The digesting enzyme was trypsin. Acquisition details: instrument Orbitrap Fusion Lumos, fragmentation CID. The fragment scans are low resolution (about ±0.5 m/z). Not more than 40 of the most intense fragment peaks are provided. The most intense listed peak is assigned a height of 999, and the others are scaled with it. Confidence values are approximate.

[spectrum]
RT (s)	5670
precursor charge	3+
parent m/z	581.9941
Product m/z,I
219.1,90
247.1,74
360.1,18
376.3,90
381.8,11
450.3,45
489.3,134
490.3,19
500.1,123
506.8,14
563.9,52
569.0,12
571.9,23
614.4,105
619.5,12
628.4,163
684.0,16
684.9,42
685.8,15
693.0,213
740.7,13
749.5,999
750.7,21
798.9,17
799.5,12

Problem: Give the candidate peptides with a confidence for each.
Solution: FVIEENLHC[+57.0215]IIK[+229.1629]
Est. probability: 0.99

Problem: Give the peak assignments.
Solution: y10++ = 749.5; y9++ = 693.0; b10++ or y8++ = 628.4; y2 or b4 = 489.3; y10+++ = 500.1; a2 = 219.1; y1 = 376.3; b2 = 247.1; y7++ = 563.9; y5++ = 450.3; b11++ = 684.9; b9++ = 571.9